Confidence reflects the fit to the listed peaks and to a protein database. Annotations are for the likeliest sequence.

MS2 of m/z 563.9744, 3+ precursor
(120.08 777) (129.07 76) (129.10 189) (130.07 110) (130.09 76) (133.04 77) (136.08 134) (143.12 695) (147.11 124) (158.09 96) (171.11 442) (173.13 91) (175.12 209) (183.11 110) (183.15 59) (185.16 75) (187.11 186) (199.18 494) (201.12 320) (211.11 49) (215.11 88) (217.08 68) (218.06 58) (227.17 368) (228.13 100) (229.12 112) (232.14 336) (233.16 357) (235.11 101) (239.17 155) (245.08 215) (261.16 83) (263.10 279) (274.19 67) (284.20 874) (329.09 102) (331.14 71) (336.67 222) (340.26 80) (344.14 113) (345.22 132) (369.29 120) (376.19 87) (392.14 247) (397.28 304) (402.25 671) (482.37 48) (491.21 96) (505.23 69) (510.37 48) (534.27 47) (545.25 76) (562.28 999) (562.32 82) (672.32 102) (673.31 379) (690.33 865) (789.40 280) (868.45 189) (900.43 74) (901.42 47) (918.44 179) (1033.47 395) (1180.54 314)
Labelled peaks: [(175.12, "y1+ +R"), (232.14, "y2+ +G"), (345.22, "y3+ +L"), (402.25, "y4+ +G"), (562.28, "y5+ +C[Carbamidomethyl]"), (690.33, "y6+ +Q"), (789.40, "y7+ +V"), (918.44, "y8+ +E"), (1033.47, "y9+ +D"), (1180.54, "y10+ +F"), (171.11, "b2+ +GI"), (284.20, "b3+ +L"), (397.28, "b4+ +L"), (510.37, "b5+ +I"), (158.09, "y1-NH3+"), (215.11, "y2-NH3+"), (545.25, "y5-NH3+"), (673.31, "y6-NH3+"), (900.43, "y8-H2O+"), (901.42, "y8-NH3+"), (143.12, "a2+"), (369.29, "a4+"), (482.37, "a5+"), (199.18, "int. IL-CO"), (201.12, "int. EV-CO"), (211.11, "int. EV-H2O"), (217.08, "int. DE-CO"), (218.06, "int. C[Carbamidomethyl]G"), (227.17, "int. IL"), (228.13, "int. VQ"), (229.12, "int. EV"), (233.16, "int. IF-CO"), (235.11, "int. FD-CO"), (245.08, "int. DE"), (261.16, "int. IF"), (263.10, "int. FD"), (331.14, "int. C[Carbamidomethyl]GL"), (340.26, "int. ILL"), (344.14, "int. DEV"), (376.19, "int. IFD"), (392.14, "int. FDE"), (491.21, "int. FDEV"), (505.23, "int. IFDE"), (120.08, "immonium F"), (133.04, "immonium C(cam)")]
Interpretation: GILLIFDEVQC[Carbamidomethyl]GLGR
Conf.: fairly confident
Chemical formula: C75H124N20O22S
Calculated monoisotopic mass: 1688.8920 Da
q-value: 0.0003
Neutral mass: 1688.901 Da
Order not fixed by the main ion series: G1-I2

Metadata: The sample: organism: SEM1b microbial consortium (Ruminiclostridium thermocellum, Coprothermobacter proteolyticus, Methanothermobacter thermautotrophicus and others); material: cells from culture; medium: spruce cellulose medium; time: 13 h. The protease used was trypsin. Spectra were acquired by HCD fragmentation; the instrument was Q Exactive.